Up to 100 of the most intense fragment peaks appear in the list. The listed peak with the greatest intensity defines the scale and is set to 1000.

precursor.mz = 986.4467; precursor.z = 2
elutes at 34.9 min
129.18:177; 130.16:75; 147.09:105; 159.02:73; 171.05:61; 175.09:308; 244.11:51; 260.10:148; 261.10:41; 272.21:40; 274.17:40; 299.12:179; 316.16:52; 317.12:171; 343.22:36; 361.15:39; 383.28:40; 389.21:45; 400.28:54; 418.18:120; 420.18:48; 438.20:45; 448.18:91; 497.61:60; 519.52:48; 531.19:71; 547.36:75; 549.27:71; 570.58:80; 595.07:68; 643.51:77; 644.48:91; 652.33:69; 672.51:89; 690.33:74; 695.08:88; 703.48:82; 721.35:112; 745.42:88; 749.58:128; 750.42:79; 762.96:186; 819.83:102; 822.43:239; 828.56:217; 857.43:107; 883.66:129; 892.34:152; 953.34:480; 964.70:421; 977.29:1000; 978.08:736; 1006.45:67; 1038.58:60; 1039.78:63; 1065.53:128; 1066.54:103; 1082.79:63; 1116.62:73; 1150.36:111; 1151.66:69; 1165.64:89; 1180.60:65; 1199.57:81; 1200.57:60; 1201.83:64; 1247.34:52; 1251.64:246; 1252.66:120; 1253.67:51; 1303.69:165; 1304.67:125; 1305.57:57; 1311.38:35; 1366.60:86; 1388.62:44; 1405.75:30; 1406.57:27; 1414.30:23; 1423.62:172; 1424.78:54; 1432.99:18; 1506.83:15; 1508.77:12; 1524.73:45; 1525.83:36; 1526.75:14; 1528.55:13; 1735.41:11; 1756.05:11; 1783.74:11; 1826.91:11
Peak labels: 977.29 [precursor-H2O++], 1251.64 [y11], 822.43 [y8], 828.56 [y15++], 762.96 [y14++], 299.12 [b3-H2O], 129.18 [y1-H2O], 1423.62 [y13], 317.12 [b3], 892.34 [y16++], 260.10 [y2], 883.66 [y16-H2O++], 1065.53 [y10], 1252.66 [y11 iso1], 418.18 [y4], 721.35 [b7], 1150.36 [b10], 147.09 [y1], 1066.54 [y10 iso1], 448.18 [b4], 1366.60 [y12], 703.48 [y13-H2O++ or b7-H2O], 547.36 [y5], 159.02 [Imm-W], 531.19 [b5-H2O], 549.27 [b5], 171.05 [b2-H2O], 1424.78 [y13 iso1], 400.28 [y4-H2O], 420.18 [a4], 1524.73 [y14], 361.15 [y3], 343.22 [y3-H2O], 1525.83 [y14 iso1], 1405.75 [y13-H2O], 1783.74 [y16]
ID: STQMTGDWKDSGMEGTLK
Match confidence: 99%
Chemical formula: C81H130N22O31S2 | Calculated monoisotopic mass: 1970.8714 Da | Mass error: +3.8 ppm | From protein: Apoptosis-stimulating of p53 protein 1 (Ppp1r13b, Q62415) | Position in protein: 401-418 | Protein's organism: Mus musculus | Order taken from the database: S1-T2, K9-D10, S11-M13

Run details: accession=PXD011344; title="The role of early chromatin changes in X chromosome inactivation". Taxonomy: Mus musculus. Recorded for this sample: strain: TX1072 female embryonic stem cell line or derived clone; material: embryonic stem cell nuclear extract; extract: anti-FLAG immunoprecipitation, on-bead digest. The digestion used trypsin. Setup: Orbitrap Fusion, HCD. Expect fragment mass errors of up to 0.5 m/z.